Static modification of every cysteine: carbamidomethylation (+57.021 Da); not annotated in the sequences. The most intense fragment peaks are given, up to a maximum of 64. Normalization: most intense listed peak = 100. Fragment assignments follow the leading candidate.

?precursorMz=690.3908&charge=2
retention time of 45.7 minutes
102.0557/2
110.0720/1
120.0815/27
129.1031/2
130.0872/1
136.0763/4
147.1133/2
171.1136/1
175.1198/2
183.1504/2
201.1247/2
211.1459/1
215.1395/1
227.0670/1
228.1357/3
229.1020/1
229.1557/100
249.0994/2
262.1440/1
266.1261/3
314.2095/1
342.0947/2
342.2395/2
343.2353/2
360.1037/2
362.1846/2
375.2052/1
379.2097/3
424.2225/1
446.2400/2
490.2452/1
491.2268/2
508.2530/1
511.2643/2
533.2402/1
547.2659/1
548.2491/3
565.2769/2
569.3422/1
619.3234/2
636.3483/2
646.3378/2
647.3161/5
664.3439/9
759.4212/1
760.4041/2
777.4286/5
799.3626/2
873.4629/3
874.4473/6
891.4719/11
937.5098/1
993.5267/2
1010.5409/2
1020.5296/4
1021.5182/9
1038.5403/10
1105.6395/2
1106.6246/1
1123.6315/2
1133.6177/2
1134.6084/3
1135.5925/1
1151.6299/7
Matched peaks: 229.1557 (y2), 342.2395 (y3), 266.1261 (b2), 379.2097 (b3), 508.2530 (b4), 565.2769 (b5), 664.3439 (b6), 777.4286 (b7), 891.4719 (b8), 446.2400 (b8++), 1038.5403 (b9), 1151.6299 (b10), 211.1459 (y2-H2O), 249.0994 (b2-NH3), 362.1846 (b3-NH3), 490.2452 (b4-H2O), 491.2268 (b4-NH3), 547.2659 (b5-H2O), 548.2491 (b5-NH3), 646.3378 (b6-H2O), 647.3161 (b6-NH3), 759.4212 (b7-H2O), 760.4041 (b7-NH3), 873.4629 (b8-H2O), 874.4473 (b8-NH3), 1020.5296 (b9-H2O), 1021.5182 (b9-NH3), 511.2643 (b9-NH3++), 1133.6177 (b10-H2O), 1134.6084 (b10-NH3), 636.3483 (a6), 1010.5409 (a9), 1123.6315 (a10), 228.1357 (LN internal), 375.2052 (LNF internal), 102.0557 (imm E), 110.0720 (imm H), 120.0815 (imm F)
Best hit: QHLEGVLNFLPL
ID confidence: 99%
Modifications: none; Precursor mass error: +4.5 ppm; Intensity explained: 85%; Source protein: Complement C2 (C2, A0A3Q2IDE0); Neutral mass: 1378.767 Da

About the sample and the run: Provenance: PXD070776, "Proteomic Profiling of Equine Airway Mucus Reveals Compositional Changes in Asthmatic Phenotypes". Organism(s): Equus caballus. Conditions of this sample: material: airway mucus from bronchoalveolar lavage fluid; extract: Alcian Blue precipitated mucus pellet, FASP tryptic digest. Proteins were digested with trypsin. Fragmentation was carried out by HCD, with Q Exactive HF as the instrument.